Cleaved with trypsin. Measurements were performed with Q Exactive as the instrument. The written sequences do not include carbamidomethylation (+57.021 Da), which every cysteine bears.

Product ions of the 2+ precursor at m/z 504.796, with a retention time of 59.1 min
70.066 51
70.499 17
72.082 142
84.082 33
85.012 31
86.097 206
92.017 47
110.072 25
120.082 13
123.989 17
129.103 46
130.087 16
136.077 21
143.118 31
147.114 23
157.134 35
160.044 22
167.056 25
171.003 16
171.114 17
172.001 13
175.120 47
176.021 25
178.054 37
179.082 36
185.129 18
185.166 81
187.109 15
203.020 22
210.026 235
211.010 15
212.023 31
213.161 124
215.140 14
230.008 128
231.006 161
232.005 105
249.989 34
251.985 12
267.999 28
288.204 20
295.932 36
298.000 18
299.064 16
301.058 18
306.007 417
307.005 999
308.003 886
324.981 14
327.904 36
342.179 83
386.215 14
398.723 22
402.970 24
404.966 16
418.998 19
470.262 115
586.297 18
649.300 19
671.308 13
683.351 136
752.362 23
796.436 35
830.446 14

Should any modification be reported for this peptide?
No modifications to list.

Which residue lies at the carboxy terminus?
Arginine (R).

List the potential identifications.
LVLPAEGGPR
Certainty: high, 99%

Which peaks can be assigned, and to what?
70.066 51 imm P
70.499 17 n/a
72.082 142 imm V
84.082 33 n/a
85.012 31 n/a
86.097 206 imm L/I
92.017 47 n/a
110.072 25 n/a
120.082 13 n/a
123.989 17 n/a
129.103 46 n/a
130.087 16 n/a
136.077 21 n/a
143.118 31 n/a
147.114 23 n/a
157.134 35 n/a
160.044 22 n/a
167.056 25 n/a
171.003 16 n/a
171.114 17 n/a
172.001 13 n/a
175.120 47 y1
176.021 25 n/a
178.054 37 n/a
179.082 36 n/a
185.129 18 n/a
185.166 81 a2
187.109 15 n/a
203.020 22 n/a
210.026 235 n/a
211.010 15 n/a
212.023 31 n/a
213.161 124 b2
215.140 14 n/a
230.008 128 n/a
231.006 161 n/a
232.005 105 n/a
249.989 34 n/a
251.985 12 n/a
267.999 28 n/a
288.204 20 n/a
295.932 36 n/a
298.000 18 n/a
299.064 16 n/a
301.058 18 n/a
306.007 417 n/a
307.005 999 n/a
308.003 886 n/a
324.981 14 n/a
327.904 36 n/a
342.179 83 y7^2
386.215 14 y4
398.723 22 y8^2
402.970 24 n/a
404.966 16 n/a
418.998 19 n/a
470.262 115 n/a
586.297 18 y6
649.300 19 n/a
671.308 13 n/a
683.351 136 y7
752.362 23 n/a
796.436 35 y8
830.446 14 n/a

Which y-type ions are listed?
y1, y4, y6, y7 and y8.

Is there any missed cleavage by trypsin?
None were missed.